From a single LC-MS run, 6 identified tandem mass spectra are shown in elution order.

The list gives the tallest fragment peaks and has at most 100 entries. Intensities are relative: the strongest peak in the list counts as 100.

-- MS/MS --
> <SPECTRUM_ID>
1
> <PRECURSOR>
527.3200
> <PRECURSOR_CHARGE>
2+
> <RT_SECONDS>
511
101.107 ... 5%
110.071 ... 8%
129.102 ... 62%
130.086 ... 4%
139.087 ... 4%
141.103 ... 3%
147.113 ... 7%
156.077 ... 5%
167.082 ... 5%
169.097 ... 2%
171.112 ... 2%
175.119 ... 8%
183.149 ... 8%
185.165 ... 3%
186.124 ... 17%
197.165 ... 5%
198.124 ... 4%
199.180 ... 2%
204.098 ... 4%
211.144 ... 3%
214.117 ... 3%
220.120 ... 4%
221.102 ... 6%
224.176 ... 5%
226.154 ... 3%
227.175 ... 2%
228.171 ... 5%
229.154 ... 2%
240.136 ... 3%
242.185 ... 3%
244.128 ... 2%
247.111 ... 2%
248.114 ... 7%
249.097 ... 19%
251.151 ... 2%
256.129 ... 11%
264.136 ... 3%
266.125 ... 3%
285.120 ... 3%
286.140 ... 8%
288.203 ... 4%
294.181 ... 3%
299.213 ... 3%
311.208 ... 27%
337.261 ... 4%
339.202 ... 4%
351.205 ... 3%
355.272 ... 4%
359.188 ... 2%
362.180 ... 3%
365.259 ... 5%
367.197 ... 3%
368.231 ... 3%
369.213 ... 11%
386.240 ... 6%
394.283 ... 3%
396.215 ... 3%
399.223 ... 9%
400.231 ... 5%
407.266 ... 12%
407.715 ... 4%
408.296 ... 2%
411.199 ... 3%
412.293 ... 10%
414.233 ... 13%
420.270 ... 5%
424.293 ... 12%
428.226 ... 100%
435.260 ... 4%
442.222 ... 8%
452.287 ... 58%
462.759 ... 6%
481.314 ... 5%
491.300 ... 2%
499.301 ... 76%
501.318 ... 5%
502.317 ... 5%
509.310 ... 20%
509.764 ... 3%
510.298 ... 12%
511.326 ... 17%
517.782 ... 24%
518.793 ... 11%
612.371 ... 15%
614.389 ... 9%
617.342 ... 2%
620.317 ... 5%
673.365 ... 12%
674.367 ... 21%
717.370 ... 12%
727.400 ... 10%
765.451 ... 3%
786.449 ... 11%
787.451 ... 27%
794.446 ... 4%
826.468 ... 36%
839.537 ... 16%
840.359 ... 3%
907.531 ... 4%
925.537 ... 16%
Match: KVVDTPPGIK
P(correct): 90%
Precursor error: +2.3 ppm | Observed mass: 1052.625 Da | Cleavage: one end was not made by the enzyme
Marked peaks:
101.107: a1
129.102: y1-H2O
130.086: y1-NH3
147.113: y1
211.144: b2-NH3
228.171: b2
242.185: y2-H2O
369.213: b7^2
511.326: y5
612.371: y6
727.400: y7
794.446: b8
826.468: y8
907.531: b9
925.537: y9

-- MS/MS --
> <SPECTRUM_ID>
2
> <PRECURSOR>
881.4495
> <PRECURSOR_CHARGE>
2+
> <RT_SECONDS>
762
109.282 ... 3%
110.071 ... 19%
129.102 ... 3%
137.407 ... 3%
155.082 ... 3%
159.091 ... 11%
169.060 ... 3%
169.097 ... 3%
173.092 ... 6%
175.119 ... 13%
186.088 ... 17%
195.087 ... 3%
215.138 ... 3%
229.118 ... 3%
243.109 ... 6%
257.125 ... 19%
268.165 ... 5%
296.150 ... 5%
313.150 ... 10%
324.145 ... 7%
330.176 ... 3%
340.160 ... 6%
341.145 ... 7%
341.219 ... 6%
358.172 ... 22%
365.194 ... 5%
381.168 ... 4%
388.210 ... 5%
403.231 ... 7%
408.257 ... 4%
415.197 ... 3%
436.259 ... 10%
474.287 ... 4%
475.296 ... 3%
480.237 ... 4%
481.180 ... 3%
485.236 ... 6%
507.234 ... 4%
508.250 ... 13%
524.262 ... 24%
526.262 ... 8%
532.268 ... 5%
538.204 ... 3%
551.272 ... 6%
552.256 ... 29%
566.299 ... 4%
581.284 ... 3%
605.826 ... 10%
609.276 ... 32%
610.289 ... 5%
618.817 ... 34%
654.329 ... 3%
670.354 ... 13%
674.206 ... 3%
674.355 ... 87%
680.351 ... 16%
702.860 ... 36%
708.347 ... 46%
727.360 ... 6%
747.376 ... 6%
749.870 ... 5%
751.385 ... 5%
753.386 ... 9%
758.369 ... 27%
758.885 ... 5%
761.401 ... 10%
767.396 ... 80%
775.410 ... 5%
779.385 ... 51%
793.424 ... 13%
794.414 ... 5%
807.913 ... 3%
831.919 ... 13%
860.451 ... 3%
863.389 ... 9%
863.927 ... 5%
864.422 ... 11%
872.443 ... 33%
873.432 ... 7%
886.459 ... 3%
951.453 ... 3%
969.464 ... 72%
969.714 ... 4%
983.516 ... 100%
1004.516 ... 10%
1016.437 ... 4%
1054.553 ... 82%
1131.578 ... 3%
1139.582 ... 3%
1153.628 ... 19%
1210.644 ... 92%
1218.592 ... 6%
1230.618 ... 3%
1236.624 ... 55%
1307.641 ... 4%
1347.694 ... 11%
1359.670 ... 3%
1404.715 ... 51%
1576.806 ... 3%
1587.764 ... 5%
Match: VEWHGVAPKPEEVER
P(correct): 99%
Precursor error: -0.1 ppm | Observed mass: 1760.884 Da | Cleavage: one end was not made by the enzyme
Marked peaks:
110.071: imm H
159.091: imm W
169.097: AP internal
175.119: y1
195.087: HG internal
229.118: b2
268.165: VAP internal
296.150: WH-CO internal
324.145: WH internal
365.194: HGVA internal
381.168: WHG internal
403.231: y3
415.197: b3
480.237: WHGV internal
524.262: a4
532.268: y4
552.256: b4
581.284: a5
605.826: y11^2
609.276: b5
674.355: y12^2
680.351: a6
708.347: b6
751.385: a7
758.369: y6
758.885: y13-NH3^2
767.396: y13^2
779.385: b7
831.919: y14^2
872.443: p-H2O^2
886.459: y7
983.516: y8
1054.553: y9
1153.628: y10
1210.644: y11
1230.618: b11
1347.694: y12
1359.670: b12
1587.764: b14

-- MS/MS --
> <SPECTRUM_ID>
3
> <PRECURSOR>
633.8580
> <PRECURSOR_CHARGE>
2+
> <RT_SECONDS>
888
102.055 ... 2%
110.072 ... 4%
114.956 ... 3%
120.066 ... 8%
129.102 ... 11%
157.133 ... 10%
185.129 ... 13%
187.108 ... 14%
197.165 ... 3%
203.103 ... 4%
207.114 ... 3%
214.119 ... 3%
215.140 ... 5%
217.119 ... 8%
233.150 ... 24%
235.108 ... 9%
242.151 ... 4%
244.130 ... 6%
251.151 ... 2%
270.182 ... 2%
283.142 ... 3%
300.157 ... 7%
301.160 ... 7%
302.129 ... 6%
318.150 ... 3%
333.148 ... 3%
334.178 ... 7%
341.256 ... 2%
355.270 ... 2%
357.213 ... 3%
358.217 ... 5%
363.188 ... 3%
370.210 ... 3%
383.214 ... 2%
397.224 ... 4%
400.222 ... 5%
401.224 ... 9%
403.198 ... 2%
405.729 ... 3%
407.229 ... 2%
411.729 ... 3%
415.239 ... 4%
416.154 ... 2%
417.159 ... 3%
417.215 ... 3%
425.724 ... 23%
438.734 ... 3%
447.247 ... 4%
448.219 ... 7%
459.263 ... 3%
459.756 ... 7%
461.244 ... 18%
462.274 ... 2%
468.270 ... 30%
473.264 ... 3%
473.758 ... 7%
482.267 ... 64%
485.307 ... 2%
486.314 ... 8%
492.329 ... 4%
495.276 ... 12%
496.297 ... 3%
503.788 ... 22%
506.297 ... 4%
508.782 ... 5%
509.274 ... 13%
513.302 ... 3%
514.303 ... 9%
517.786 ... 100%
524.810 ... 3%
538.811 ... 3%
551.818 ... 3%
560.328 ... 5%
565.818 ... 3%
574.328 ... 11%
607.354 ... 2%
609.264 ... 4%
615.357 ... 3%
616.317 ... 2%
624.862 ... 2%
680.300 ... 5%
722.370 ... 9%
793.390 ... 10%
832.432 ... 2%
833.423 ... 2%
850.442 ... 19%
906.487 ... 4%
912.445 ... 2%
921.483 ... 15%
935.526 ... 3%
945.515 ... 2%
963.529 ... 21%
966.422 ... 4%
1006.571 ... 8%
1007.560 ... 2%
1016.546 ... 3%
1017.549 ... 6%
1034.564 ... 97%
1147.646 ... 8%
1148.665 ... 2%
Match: KILHDDQLAIT
P(correct): 99%
Precursor error: +2.8 ppm | Observed mass: 1265.701 Da | Cleavage: one end was not made by the enzyme
Marked peaks:
102.055: y1-H2O
110.072: imm H
120.066: y1
157.133: LA-CO internal
185.129: LA internal
215.140: y2-H2O
233.150: y2
242.151: QL internal
251.151: LH internal
355.270: b3
417.215: b7-NH3^2
425.724: b7^2
473.264: b8-H2O^2
473.758: b8-NH3^2
482.267: b8^2
492.329: b4
508.782: b9-H2O^2
509.274: b9-NH3^2
517.786: b9^2
565.818: b10-NH3^2
574.328: b10^2
607.354: b5
832.432: b7-H2O
833.423: b7-NH3
850.442: b7
912.445: y8
935.526: a8
945.515: b8-H2O
963.529: b8
1006.571: a9
1016.546: b9-H2O
1034.564: b9
1147.646: b10

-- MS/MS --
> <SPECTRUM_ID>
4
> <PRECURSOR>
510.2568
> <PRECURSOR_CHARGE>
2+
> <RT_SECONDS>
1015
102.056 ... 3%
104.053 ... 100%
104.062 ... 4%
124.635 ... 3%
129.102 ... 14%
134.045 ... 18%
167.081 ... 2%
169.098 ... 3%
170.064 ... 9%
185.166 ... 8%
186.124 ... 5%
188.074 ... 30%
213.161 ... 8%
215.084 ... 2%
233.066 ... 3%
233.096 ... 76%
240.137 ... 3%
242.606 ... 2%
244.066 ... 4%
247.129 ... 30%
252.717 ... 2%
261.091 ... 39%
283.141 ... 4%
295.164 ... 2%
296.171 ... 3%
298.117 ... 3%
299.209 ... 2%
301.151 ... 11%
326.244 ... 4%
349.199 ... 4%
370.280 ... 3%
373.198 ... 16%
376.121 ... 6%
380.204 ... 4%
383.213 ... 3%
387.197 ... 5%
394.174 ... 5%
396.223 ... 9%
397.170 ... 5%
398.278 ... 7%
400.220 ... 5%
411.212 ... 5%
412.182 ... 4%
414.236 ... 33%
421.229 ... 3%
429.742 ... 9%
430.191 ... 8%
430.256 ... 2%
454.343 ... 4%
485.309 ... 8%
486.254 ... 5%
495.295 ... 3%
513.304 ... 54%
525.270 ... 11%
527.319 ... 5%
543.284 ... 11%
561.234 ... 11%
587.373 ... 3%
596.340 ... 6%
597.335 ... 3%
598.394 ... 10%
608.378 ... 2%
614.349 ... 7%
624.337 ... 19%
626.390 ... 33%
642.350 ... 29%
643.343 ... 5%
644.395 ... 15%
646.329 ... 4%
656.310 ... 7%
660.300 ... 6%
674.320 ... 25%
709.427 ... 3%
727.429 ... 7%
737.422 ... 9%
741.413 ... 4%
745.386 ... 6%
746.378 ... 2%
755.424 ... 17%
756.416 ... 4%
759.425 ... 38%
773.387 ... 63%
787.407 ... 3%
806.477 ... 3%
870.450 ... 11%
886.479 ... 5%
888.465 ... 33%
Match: MEDGKLVID
P(correct): 99%
Precursor error: -1.4 ppm | Observed mass: 1018.499 Da | Cleavage: one end was not made by the enzyme
Marked peaks:
102.056: imm E
104.053: imm M
134.045: y1
185.166: LV-CO internal
186.124: GK internal
213.161: LV internal
233.096: a2
247.129: y2
261.091: b2
299.209: GKL internal
301.151: DGK internal
326.244: LVI internal
376.121: b3
387.197: b7^2
398.278: GKLV internal
414.236: DGKL internal
430.191: EDGK internal
454.343: KLVI internal
561.234: b5
587.373: y5
626.390: y6-H2O
644.395: y6
656.310: b6-H2O
674.320: b6
741.413: y7-H2O
759.425: y7
773.387: b7
870.450: y8-H2O
886.479: b8
888.465: y8

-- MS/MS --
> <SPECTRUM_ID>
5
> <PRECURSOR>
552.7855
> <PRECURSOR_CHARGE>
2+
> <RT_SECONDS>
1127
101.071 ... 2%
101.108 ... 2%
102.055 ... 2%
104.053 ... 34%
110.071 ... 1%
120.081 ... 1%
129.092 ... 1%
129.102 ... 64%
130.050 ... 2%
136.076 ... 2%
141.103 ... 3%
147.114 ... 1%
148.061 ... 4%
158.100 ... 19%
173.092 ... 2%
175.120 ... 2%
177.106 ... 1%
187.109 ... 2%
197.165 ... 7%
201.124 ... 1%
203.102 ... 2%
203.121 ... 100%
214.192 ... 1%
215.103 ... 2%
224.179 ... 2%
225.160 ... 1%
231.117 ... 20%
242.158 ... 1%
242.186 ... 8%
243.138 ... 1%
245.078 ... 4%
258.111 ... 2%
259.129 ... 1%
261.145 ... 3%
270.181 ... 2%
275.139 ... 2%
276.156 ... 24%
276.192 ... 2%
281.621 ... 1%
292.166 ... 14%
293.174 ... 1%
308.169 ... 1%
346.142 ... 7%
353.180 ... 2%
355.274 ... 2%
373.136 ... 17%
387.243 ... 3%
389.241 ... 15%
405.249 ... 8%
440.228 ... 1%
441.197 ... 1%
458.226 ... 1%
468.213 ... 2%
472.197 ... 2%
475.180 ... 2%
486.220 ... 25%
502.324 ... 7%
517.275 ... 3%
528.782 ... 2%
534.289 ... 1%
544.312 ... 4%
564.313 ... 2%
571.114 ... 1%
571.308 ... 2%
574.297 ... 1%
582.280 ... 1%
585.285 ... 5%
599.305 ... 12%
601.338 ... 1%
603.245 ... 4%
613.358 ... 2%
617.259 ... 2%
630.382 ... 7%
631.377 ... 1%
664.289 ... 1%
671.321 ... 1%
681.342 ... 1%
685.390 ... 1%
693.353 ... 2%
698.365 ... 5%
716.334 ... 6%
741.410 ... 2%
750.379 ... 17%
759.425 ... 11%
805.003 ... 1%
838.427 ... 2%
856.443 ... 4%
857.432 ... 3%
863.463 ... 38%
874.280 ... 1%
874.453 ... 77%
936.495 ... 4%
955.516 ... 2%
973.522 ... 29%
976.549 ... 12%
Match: MVDEQLLKE
P(correct): 99%
Precursor error: +2.9 ppm | Observed mass: 1103.556 Da | Cleavage: one end was not made by the enzyme
Marked peaks:
101.071: imm Q
101.108: imm K
102.055: imm E
104.053: imm M
130.050: y1-H2O
148.061: y1
187.109: VD-CO internal
203.121: a2
214.192: LK-CO internal
215.103: VD internal
231.117: b2
242.186: LK internal
245.078: DE internal
258.111: EQ internal
259.129: y2-NH3
276.156: y2
346.142: b3
355.274: LLK internal
373.136: DEQ internal
389.241: y3
486.220: DEQL internal
502.324: y4
603.245: b5
613.358: y5-NH3
630.382: y5
716.334: b6
741.410: y6-H2O
759.425: y6
856.443: y7-H2O
857.432: y7-NH3
874.453: y7
955.516: y8-H2O
973.522: y8

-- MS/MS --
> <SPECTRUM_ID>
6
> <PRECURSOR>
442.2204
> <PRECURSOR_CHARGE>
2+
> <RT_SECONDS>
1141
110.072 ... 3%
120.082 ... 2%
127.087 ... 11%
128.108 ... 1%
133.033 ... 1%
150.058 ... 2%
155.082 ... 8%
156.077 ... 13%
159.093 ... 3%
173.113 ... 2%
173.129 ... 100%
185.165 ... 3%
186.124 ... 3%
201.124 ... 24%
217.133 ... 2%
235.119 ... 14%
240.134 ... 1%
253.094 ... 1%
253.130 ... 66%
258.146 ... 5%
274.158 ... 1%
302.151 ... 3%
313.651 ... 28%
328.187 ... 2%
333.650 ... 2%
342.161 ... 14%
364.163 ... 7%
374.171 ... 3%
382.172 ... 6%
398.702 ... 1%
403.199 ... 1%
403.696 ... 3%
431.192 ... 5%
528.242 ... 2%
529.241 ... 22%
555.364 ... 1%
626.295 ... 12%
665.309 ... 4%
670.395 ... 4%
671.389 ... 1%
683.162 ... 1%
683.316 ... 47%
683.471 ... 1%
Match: SLGPFEPH
P(correct): 99%
Precursor error: +3.0 ppm | Observed mass: 882.426 Da | Cleavage: one end was not made by the enzyme
Marked peaks:
110.072: imm H
120.082: imm F
127.087: GP-CO internal
155.082: GP internal
156.077: y1
173.129: a2
201.124: b2
235.119: y2-H2O
240.134: b3-H2O
253.130: y2
258.146: b3
302.151: GPF internal
313.651: y5^2
342.161: y6^2
364.163: y3-H2O
374.171: PFE internal
382.172: y3
398.702: y7^2
431.192: GPFE internal
529.241: y4
626.295: y5
665.309: y6-H2O
683.316: y6

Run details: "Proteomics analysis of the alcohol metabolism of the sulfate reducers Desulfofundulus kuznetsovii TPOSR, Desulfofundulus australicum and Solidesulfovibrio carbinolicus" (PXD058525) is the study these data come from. Mid-exponential cells pelleted, sonicated, reduced (DTT), urea-denatured, acrylamide-alkylated, protein aggregation capture on magnetic beads, on-bead trypsin digestion, C8 cleanup; label-free nLC-MS/MS on Orbitrap Exploris 480. Recorded for this sample: organism: Desulfofundulus kuznetsovii; strain: TPOSR; material: cells; genotype: wild type; treatment: electron donor: lactate (control); dose: 20 mM; time: mid-exponential phase; setting: 55 °C. Digestion of the proteins employed trypsin. The spectra come from Orbitrap Exploris 480, and fragmentation was by HCD.